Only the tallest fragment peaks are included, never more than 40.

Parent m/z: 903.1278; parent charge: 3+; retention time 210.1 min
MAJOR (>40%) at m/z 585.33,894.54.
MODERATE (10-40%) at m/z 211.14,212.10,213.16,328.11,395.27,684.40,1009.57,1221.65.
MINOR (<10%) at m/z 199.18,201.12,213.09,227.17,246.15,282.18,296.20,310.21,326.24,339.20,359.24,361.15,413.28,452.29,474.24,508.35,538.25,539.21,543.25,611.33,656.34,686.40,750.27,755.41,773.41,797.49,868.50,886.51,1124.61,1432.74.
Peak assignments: y2 at 246.15 | y3 at 359.24 | y5 at 585.33 | y6 at 684.40 | y7 at 797.49 | y8 at 894.54 | y9 at 1009.57 | y10 at 1124.61 | y11 at 1221.65 | y11^2+ at 611.33 | y13 at 1432.74 | b2 at 213.16 | b3 at 326.24 | b4 at 413.28 | b6 at 686.40 | b7 at 773.41 | b8 at 886.51 | b4-H2O at 395.27 | b5-H2O at 508.35 | b7-H2O at 755.41 | b8-H2O at 868.50 | int. LL-CO at 199.18 | int. LS at 201.12 | int. PL at 211.14 | int. PN at 212.10 | int. DP at 213.09 | int. LL at 227.17 | int. PLV at 310.21 | int. PDD at 328.11 | int. SIC(cam) at 361.15 | int. LSIC(cam) at 474.24 | int. PDDPL at 538.25 | int. PNPDD at 539.21
Interpretation: VLLSIC(cam)SLLC(cam)DPNPDDPLVPEIAR selected as M+1
Confidence: 60%
Other possibilities: VLLSIC(cam)SLLC(cam)DPN(deam)PDDPLVPEIAR (20%)
Measured neutral mass: 2706.362 Da (M+1 peak)

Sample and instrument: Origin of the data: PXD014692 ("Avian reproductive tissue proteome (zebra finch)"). The material is from Taeniopygia guttata. The sample: run type: fraction series; extract: RIPA buffer protein extract, SDS-PAGE in-gel tryptic digest. Proteolysis: trypsin. Acquired on Q Exactive with HCD.